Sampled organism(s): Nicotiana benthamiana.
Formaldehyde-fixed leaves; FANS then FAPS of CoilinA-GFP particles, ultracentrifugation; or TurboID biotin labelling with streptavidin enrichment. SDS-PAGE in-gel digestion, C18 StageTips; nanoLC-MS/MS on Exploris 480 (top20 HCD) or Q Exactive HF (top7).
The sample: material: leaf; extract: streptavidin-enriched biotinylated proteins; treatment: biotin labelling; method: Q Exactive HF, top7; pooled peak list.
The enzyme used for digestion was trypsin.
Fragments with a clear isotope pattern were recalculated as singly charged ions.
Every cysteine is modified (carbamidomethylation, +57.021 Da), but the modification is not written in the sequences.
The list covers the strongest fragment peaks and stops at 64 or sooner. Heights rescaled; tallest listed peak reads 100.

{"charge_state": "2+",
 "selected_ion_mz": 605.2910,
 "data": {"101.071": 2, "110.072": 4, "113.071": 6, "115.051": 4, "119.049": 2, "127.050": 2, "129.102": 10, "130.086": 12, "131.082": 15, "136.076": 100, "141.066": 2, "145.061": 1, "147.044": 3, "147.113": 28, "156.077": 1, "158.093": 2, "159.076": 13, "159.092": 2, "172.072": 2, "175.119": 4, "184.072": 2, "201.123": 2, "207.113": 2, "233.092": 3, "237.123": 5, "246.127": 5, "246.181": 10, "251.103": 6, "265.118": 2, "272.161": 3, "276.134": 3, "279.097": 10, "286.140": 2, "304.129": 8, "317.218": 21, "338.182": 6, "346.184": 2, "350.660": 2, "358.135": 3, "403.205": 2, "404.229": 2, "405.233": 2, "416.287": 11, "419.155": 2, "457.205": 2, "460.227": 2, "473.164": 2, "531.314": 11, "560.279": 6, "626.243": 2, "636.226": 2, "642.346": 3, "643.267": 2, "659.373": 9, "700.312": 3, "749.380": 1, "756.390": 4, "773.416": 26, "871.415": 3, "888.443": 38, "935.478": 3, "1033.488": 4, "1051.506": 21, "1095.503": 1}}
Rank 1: GTYDNQDVAVK, high
Monoisotopic mass: 1208.5673 Da
Error: +0.1 ppm
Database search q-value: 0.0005
Observed mass: 1208.567 Da
Residues the ladder does not order: G1-T2
Marked peaks: 136.076 (imm Y) | 888.443 (y(8)) | 147.113 (y(1)) | 773.416 (y(7)) | 317.218 (y(3)) | 1051.506 (y(9)) | 131.082 (a(2)) | 159.076 (b(2)) | 130.086 (y(1)-NH3) | 416.287 (y(4)) | 531.314 (y(5)) | 129.102 (y(1)-H2O) | 246.181 (y(2)) | 279.097 (int. YD) | 659.373 (y(6)) | 304.129 (b(3)-H2O) | 251.103 (int. YD-CO) | 237.123 (int. TY-CO) | 756.390 (y(7)-NH3) | 1033.488 (y(9)-H2O) | 871.415 (y(8)-NH3) | 642.346 (y(6)-NH3) | 358.135 (int. DNQ) | 101.071 (imm Q) | 141.066 (b(2)-H2O) | 286.140 (int. DVA) | 473.164 (int. DNQD) | 419.155 (b(4)-H2O) | 457.205 (int. NQDV) | 265.118 (int. TY)